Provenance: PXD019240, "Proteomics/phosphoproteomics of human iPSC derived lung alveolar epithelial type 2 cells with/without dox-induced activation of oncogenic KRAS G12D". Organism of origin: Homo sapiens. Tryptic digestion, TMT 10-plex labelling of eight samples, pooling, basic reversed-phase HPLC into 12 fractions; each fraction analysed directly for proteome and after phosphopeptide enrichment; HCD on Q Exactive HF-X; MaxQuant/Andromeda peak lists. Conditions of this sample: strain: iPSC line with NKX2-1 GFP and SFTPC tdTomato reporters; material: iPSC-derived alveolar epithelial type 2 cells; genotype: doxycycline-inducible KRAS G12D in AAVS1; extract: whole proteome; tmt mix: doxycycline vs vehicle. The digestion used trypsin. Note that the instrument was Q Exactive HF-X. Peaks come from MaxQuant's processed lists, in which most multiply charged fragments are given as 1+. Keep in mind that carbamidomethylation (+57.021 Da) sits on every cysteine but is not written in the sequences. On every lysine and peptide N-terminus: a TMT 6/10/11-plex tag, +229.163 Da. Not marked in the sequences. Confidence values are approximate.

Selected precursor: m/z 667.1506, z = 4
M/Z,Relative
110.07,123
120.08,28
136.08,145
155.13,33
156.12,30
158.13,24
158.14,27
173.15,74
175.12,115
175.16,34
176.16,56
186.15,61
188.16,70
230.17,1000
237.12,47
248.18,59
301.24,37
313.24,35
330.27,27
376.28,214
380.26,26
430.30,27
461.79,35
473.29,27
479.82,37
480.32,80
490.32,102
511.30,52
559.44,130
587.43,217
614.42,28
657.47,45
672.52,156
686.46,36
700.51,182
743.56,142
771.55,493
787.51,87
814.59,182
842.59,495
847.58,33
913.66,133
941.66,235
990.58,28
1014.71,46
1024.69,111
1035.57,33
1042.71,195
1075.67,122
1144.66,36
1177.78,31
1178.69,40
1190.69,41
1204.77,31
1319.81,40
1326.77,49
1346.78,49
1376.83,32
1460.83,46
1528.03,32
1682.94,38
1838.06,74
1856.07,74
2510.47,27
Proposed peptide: KLAAVTYNGVDNNKNK 99%
Modified residues: only the fixed ones | Elemental formula: C107[13C]16H205N27[15N]4O33 | Precursor error: -0.0 ppm | Bonds covered: 14 of 15 | Precursor neutral mass: 2664.573 Da | Order taken from the database: none
Marked peaks:
136.08  imm. Y
230.17  intact tag
376.28  y1
473.29  y2-NH3
490.32  y2
559.44  a1
587.43  b1
672.52  a2
700.51  b2
743.56  a3
771.55  b3
814.59  a4
842.59  b4
847.58  y3
913.66  a5
941.66  b5
1014.71  a6
1024.69  b6-H2O
1042.71  b6
1075.67  y5
1190.69  y6
1319.81  b8
1346.78  y8
1376.83  b9
1460.83  y9